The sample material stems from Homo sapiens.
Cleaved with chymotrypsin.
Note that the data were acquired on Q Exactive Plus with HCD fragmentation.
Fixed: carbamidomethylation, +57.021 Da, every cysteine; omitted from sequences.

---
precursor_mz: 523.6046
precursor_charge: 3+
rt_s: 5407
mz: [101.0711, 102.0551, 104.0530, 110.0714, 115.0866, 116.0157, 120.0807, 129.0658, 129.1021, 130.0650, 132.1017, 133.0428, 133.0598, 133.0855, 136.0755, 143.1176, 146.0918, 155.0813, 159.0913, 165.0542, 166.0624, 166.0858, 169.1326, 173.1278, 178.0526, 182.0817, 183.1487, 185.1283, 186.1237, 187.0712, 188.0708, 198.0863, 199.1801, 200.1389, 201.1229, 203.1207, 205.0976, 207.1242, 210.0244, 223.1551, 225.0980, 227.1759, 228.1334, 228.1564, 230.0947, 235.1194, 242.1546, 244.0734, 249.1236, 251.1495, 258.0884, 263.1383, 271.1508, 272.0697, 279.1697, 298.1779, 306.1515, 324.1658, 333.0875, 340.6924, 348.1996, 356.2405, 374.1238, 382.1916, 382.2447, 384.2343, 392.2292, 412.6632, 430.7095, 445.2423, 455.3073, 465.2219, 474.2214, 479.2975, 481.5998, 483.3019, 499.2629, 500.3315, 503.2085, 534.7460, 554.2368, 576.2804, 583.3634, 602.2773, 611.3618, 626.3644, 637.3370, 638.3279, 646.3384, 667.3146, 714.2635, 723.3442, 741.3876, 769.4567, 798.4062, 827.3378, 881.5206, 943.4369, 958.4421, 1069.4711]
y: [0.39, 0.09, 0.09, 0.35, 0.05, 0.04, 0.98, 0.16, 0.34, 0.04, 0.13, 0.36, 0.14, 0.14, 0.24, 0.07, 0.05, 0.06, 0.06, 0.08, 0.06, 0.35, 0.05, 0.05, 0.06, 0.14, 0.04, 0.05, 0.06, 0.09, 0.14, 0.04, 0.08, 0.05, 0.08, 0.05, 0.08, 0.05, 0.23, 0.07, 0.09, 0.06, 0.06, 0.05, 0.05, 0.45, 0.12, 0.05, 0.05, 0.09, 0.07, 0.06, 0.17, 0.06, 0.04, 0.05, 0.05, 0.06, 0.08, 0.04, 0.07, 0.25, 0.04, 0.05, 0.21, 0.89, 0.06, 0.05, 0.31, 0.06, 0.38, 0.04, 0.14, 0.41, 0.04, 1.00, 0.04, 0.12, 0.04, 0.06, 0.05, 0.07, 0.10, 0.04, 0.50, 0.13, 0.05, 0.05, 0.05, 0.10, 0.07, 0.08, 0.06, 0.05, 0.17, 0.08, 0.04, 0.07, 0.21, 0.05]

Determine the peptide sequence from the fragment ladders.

The precursor has m/z 523.6046 and charge 3+, which gives a neutral mass of 1567.792 Da.

Reading from the C-terminal end, the y series starts at water plus a proton (19.018):
y1 132.1017: +113.0839 = L/I
y3 382.2447: +250.1430 = a gap that fits H + L/I (order open)
y4 479.2975: +97.0528 = P
y5 626.3644: +147.0669 = F
y6 741.3876: +115.0232 = D
y7 798.4062: +57.0186 = G
y8 958.4421: +160.0359 = C(+57.02)
What is left from the last y ion to MH+: 610.36 = an open gap

b ions, from the N-terminus, starting at a proton (1.007):
b2 271.1508: +270.1435 = a gap that fits N + R (order open)
b3 384.2343: +113.0835 = L/I
b4 483.3019: +99.0676 = V
b5 611.3618: +128.0599 = Q
b? 943.4369: +332.0751 = an open gap

What the steps support is [gap 270.1435]LVQCGDFP[gap 250.1430]L; they leave the rest open. L = Leu or Ile.

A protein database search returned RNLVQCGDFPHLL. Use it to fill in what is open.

Gap 270.1435 -> RN (270.144)
Gap 250.1430 -> HL (250.143)
The whole peptide comes to 1567.793 Da, against 1567.792 measured.

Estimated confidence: 99%
Identified fragments: y1+ +L = 132.1017, y3+ +HL = 382.2447, y4+ +P = 479.2975, y5+ +F = 626.3644, y6+ +D = 741.3876, y7+ +G = 798.4062, y8+ +C = 958.4421, b2+ +RN = 271.1508, b3+ +L = 384.2343, b4+ +V = 483.3019, b4++ = 242.1546, b5+ +Q = 611.3618, b8+ +CGD = 943.4369, y2-H2O+ = 227.1759, y9-NH3+ = 1069.4711, y9-H2O++ = 534.7460, a3+ = 356.2405, a4+ = 455.3073, a5+ = 583.3634, NL-CO internal = 200.1389, PH-CO internal = 207.1242, HL-CO internal = 223.1551, NL internal = 228.1334, PH internal = 235.1194, HL internal = 251.1495, CGD internal = 333.0875, PHL internal = 348.1996, imm Q = 101.0711, imm H = 110.0714, imm F = 120.0807, imm C(cam) = 133.0428